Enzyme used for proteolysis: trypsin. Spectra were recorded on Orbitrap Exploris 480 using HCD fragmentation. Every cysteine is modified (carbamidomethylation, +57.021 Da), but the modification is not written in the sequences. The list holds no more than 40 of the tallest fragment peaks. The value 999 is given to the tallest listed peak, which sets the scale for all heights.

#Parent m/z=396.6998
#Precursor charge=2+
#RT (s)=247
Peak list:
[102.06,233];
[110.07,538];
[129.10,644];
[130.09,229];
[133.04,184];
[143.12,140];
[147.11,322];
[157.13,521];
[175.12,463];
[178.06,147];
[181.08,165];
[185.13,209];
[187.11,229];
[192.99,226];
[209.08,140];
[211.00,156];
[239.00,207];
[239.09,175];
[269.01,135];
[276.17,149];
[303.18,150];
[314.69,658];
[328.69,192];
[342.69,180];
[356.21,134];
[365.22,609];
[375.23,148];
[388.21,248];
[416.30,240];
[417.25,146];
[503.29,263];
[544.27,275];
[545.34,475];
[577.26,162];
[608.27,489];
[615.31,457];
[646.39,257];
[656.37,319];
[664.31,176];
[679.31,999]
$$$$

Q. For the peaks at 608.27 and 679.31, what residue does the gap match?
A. With a residue mass of 71.04, alanine (A) matches the gap of 71.04.

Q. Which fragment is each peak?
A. 147.11 (y1 +K), 608.27 (y5), 679.31 (y6 +A), 185.13 (b2 +IA), 129.10 (y1-H2O), 130.09 (y1-NH3), 544.27 (y5-CH4SO), 615.31 (y6-CH4SO), 157.13 (a2)

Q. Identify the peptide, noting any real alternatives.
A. IADQM[Oxidation]AK (prob. 95%)

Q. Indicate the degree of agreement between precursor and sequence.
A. Calc. m/z 396.6996, error +0.4 ppm.